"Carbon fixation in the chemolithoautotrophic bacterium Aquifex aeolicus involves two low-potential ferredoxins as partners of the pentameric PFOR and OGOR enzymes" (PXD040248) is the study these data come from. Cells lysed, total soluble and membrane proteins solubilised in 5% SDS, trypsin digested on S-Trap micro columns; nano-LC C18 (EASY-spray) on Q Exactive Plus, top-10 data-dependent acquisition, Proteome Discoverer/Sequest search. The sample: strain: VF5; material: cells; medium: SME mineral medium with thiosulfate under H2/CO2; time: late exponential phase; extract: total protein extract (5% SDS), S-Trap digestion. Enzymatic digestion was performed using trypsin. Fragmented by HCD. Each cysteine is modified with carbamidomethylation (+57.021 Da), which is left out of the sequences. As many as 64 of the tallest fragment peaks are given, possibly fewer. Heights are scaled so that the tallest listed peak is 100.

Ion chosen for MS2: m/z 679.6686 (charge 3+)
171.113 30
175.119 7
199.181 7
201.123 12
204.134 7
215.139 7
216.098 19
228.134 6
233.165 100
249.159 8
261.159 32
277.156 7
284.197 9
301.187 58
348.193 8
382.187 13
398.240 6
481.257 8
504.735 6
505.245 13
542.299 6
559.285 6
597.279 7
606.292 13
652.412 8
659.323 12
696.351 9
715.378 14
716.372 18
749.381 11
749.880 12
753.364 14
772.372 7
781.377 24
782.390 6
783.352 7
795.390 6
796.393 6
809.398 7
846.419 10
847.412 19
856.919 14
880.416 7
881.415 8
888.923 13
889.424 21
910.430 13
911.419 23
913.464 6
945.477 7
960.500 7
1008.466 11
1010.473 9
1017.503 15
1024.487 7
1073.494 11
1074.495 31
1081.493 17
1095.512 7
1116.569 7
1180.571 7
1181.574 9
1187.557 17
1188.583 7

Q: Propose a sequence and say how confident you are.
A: FLSQPFHVAEQFTGM[Oxidation]PGK
Match probability: 99%
Other contenders: none

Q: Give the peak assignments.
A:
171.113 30 VA internal
175.119 7 unknown
199.181 7 unknown
201.123 12 LS internal
204.134 7 y2
215.139 7 unknown
216.098 19 y4-NH3^2
228.134 6 unknown
233.165 100 a2
249.159 8 unknown
261.159 32 b2
277.156 7 unknown
284.197 9 unknown
301.187 58 y3
348.193 8 b3
382.187 13 PFH internal
398.240 6 unknown
481.257 8 PFHV internal
504.735 6 unknown
505.245 13 y5
542.299 6 unknown
559.285 6 unknown
597.279 7 unknown
606.292 13 y6
652.412 8 unknown
659.323 12 y12^2
696.351 9 unknown
715.378 14 unknown
716.372 18 unknown
749.381 11 y14-CH4SO^2
749.880 12 y14-CH4SO^2 isotope
753.364 14 y7
772.372 7 y14-H2O^2
781.377 24 y14^2
782.390 6 unknown
783.352 7 unknown
795.390 6 b14^2
796.393 6 unknown
809.398 7 unknown
846.419 10 unknown
847.412 19 unknown
856.919 14 y16-CH4SO^2
880.416 7 y16-NH3^2
881.415 8 y8
888.923 13 y16^2
889.424 21 y16^2 isotope
910.430 13 unknown
911.419 23 unknown
913.464 6 y17-CH4SO^2
945.477 7 y17^2
960.500 7 unknown
1008.466 11 unknown
1010.473 9 y9
1017.503 15 y10-CH4SO
1024.487 7 unknown
1073.494 11 unknown
1074.495 31 unknown
1081.493 17 y10
1095.512 7 unknown
1116.569 7 y11-CH4SO
1180.571 7 y11
1181.574 9 y11 isotope
1187.557 17 unknown
1188.583 7 unknown